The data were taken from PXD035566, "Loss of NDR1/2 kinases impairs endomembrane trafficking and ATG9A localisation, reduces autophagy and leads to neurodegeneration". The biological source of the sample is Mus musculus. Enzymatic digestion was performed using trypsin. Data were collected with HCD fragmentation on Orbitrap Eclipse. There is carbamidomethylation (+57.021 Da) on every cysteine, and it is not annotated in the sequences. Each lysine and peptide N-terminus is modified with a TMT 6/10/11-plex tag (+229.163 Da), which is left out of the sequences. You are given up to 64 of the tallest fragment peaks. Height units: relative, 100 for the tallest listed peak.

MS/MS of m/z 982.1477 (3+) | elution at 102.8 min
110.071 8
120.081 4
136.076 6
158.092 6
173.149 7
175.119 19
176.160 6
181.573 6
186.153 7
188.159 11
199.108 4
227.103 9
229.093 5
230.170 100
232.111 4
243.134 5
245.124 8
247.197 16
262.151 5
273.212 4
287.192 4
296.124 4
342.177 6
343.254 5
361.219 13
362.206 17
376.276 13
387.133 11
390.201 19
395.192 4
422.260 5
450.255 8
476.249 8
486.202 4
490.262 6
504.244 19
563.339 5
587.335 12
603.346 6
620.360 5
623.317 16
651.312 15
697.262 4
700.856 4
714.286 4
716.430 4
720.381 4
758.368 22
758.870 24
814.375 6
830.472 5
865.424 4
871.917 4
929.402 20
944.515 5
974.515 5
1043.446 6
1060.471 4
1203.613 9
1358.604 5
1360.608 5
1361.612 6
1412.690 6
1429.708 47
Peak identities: y1+ +R = 175.119, y2+ +S = 262.151, y3+ +V = 361.219, y4+ +E = 490.262, y5+ +L = 603.346, y6+ +L = 716.430, y7+ +N = 830.472, y8+ +N = 944.515, y10+ +CV = 1203.613, y12+ +PE = 1429.708, b1+ +C = 390.201, b2+ +N = 504.244, b3+ +F = 651.312, b4+ +Y = 814.375, b5+ +D = 929.402, b6+ +N = 1043.446, b7++ +K = 700.856, b8++ +D = 758.368, y1-NH3+ = 158.092, y2-NH3+ = 245.124, y12-NH3+ = 1412.690, a1+ = 362.206, a2+ = 476.249, a3+ = 623.317, int(PE-CO) = 199.108, int(PE) = 227.103, int(NN) = 229.093, int(LE) = 243.134, int(NNL) = 342.177, int(PEC) = 387.133, int(PECV) = 486.202, int(DNK) = 587.335, int(PECVNN) = 714.286, immonium F = 120.081, immonium Y = 136.076, intact tag = 230.170, b8++ iso1 = 758.870
Top candidate: CNFYDNKDPECVNNLLEVSR (confidence 0.99)
Mods: only the fixed ones
Chemical formula: C120[13C]8H200N32[15N]2O41S2
Monoisotopic mass: 2943.4261 Da
Backbone bonds with an ion: 17 of 19
From protein: Lysosomal protective protein (Ctsa, P16675)
Position in protein: 241-260
Species: Mus musculus
Stretches of unproven order: P9-E10, C11-V12